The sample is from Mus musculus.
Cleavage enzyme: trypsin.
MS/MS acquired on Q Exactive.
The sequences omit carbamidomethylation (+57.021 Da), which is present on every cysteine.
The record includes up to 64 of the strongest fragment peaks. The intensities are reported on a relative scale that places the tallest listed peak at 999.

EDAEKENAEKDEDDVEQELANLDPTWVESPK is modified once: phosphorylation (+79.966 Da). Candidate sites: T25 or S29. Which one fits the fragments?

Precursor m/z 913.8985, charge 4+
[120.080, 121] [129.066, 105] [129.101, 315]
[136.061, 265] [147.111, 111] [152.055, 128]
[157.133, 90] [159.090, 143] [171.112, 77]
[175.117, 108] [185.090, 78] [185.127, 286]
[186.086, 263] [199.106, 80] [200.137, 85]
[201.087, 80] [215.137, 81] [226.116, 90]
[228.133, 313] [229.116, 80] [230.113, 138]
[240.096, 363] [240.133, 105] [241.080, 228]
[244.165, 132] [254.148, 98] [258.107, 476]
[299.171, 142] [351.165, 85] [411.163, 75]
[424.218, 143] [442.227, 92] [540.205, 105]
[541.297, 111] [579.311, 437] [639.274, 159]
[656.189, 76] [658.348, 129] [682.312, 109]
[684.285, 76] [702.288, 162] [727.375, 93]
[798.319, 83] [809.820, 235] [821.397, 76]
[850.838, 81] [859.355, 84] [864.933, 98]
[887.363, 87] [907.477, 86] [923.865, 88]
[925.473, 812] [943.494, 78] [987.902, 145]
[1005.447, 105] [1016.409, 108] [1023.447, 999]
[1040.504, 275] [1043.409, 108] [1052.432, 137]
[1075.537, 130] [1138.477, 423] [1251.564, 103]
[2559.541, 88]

Position of the modification: S29. Written out: EDAEKENAEKDEDDVEQELANLDPTWVES[Phospho]PK. When tested against y3 at 411.163, y4 at 540.205 and y5 at 639.274, the placement at S29 holds and the placement at T25 does not.

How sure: almost certain
Peak labels: 129.101 y1-H2O | 147.111 y1 | 157.133 internal-LA-CO | 159.090 imm. W | 171.112 internal-PT-CO | 185.127 internal-LA | 186.086 internal-NA | 199.106 internal-PT | 200.137 internal-NL-CO | 201.087 internal-AE | 228.133 internal-NL | 229.116 internal-VE | 230.113 internal-EQ-CO | 240.096 internal-EQ-H2O | 244.165 y2 | 258.107 internal-EQ | 299.171 internal-LAN | 411.163 y3 | 442.227 y4-H3PO4 | 540.205 y4 | 541.297 y5-H3PO4 | 639.274 y5 | 684.285 b6-H2O | 702.288 b6 | 727.375 y6-H3PO4 | 798.319 b7-H2O | 809.820 b14++ | 850.838 b15-NH3++ | 859.355 b15++ | 887.363 b8 | 923.865 b16++ | 925.473 y8-H3PO4 | 987.902 b17++ | 1005.447 b26+++ | 1016.409 b9 | 1023.447 y8 | 1040.504 y9-H3PO4 | 1043.409 b18-H2O++ | 1052.432 b18++ | 1138.477 y9 | 1251.564 y10